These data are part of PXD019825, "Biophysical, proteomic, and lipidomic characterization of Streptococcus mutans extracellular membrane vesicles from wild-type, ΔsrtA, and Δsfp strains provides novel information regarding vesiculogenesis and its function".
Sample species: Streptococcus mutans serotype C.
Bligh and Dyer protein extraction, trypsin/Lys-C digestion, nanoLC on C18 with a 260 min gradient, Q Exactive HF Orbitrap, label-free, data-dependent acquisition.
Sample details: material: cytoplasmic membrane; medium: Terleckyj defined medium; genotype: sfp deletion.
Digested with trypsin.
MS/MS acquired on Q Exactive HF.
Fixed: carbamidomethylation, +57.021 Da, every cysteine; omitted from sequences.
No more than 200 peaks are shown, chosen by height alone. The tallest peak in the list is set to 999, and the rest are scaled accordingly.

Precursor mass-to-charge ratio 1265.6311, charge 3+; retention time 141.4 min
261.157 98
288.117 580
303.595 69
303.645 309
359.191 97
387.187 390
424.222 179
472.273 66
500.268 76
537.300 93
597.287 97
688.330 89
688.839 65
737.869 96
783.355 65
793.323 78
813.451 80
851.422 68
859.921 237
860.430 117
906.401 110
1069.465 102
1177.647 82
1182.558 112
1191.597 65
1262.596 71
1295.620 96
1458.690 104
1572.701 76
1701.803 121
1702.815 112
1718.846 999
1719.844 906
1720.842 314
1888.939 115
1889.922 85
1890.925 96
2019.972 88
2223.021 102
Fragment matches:
261.16: y2
424.22: y3
537.30: y4
813.45: y6
1177.65: y9
1718.85: y14
859.92: y14^2
1888.94: y16
2019.97: y17
288.12: b3
387.19: b4
500.27: b5
1262.60: b11
1701.80: y14-NH3
851.42: y14-NH3^2
597.29: b6-NH3
783.36: b7-NH3
359.19: a4
472.27: a5
860.43: y14^2 isotope
1702.82: y14-NH3 isotope
1719.84: y14 isotope
1720.84: y14 2nd isotope
Possible sequences:
#1 TGEVINWNGYQLVVAMMGIPNTNDNHIYLLYNK, 90%
Modified residues: none | Monoisotopic mass: 3793.8596 Da | Precursor mass error: +3.1 ppm | Intensity explained: 75% | Bonds covered: 12 of 32 | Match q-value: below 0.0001 | Protein match: Levansucrase (ftf, P11701) | Organism: Streptococcus mutans | Precursor neutral mass: 3793.871 Da